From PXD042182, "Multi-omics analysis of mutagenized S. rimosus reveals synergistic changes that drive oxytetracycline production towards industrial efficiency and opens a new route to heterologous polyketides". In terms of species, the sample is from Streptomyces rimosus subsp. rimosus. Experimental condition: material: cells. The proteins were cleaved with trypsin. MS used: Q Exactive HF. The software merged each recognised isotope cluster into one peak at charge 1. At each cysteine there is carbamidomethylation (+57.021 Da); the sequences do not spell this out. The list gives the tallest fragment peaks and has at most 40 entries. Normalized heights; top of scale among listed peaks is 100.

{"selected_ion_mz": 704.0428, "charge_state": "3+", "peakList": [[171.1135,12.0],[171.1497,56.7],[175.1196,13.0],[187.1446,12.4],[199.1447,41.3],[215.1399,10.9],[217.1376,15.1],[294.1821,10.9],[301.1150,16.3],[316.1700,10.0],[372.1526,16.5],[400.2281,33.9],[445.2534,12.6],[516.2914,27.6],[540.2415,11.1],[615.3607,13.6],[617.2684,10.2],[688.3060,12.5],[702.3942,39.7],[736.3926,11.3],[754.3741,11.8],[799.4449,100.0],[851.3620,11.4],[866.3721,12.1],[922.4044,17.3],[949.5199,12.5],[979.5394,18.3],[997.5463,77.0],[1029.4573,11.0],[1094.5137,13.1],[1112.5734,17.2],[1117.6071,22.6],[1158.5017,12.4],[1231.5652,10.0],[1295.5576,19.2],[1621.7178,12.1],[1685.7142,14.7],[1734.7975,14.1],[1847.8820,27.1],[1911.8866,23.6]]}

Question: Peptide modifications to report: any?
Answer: No.

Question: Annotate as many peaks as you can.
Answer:
mz,ion
175.12,y1 +R
445.25,y4 +AAQ
516.29,y5 +A
615.36,y6 +V
702.39,y7 +S
799.44,y8 +P
400.23,y8++
997.55,y10 +PT
1112.57,y11 +D
301.12,b3 +GDQ
372.15,b4 +A
979.54,y10-H2O
754.37,b8-H2O
171.11,internal VA
187.14,internal TI-CO
215.14,internal TI

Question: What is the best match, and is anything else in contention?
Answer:
1. GDQALSVTILDPTPSVAAAQR (prob. 99%)

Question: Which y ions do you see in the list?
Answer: y1, y4, y5, y6, y7, y8, y10 and y11.

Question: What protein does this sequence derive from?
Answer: Cold shock-like protein CspD (cspD, A0ABY3Z2A1), residues 56 to 76.

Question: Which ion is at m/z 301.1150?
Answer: The signal at m/z 301.1150 is annotated b3: the first 3 residues (GDQ), charge 1+.

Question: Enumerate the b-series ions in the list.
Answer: b3 and b4.